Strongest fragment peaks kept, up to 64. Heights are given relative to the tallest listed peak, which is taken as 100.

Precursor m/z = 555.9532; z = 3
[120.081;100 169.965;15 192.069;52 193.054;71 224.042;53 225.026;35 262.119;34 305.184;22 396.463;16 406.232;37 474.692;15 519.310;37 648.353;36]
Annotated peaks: 305.184 = y3 +GTK; 406.232 = y4 +T; 519.310 = y5 +I; 648.353 = y6 +E; 262.119 = b2 +FN; 120.081 = immonium F
Call: FNNVLTSNGAEITGTK, probability 0.90
Mods: none | Elemental formula: C71H116N20O26 | Monoisotopic mass: 1664.8370 Da | Share of listed intensity explained: 51% | Cleavages seen: 5 of 15 | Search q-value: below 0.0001 | Taxon: Bacillus subtilis

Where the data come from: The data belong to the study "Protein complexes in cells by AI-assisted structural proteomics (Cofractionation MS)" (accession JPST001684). Material from Bacillus subtilis subsp. subtilis str. 168 was analysed. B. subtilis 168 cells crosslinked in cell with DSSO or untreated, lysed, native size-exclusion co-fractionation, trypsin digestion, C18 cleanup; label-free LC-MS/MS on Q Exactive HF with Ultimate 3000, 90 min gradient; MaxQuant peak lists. Sample conditions: strain: 168. Proteolytic enzyme: trypsin.